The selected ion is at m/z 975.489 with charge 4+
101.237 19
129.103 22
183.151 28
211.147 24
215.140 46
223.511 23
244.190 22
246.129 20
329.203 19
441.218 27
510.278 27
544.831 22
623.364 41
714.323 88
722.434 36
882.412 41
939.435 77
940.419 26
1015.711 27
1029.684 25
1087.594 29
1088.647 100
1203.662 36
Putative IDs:
1. RQEEGNPAGPGPYDYVMMTLVNLYDPGLVVLPTHR 60%
2. anything else 40%
Measured neutral mass: 3897.927 Da
Peak annotations: 1088.65 y10, 714.32 b6, 939.44 b9, 215.14 internal TL, 882.41 b8, 623.36 y5, 1203.66 y11, 722.43 y6, 183.15 internal LP-CO, 510.28 y4, 211.15 internal LP, 544.83 y10 2+

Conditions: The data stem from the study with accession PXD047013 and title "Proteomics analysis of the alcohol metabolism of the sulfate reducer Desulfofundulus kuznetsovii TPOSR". Biological source: Desulfofundulus sp. TPOSR. The sample: strain: TPOSR (DSM 110707); genome: GCF_011393055.1; material: cells; treatment: lactate (20 mM) as electron donor; time: mid-exponential phase. The proteins were cleaved with trypsin. Mass spectrometer: Orbitrap Exploris 480. Fragmentation method: HCD.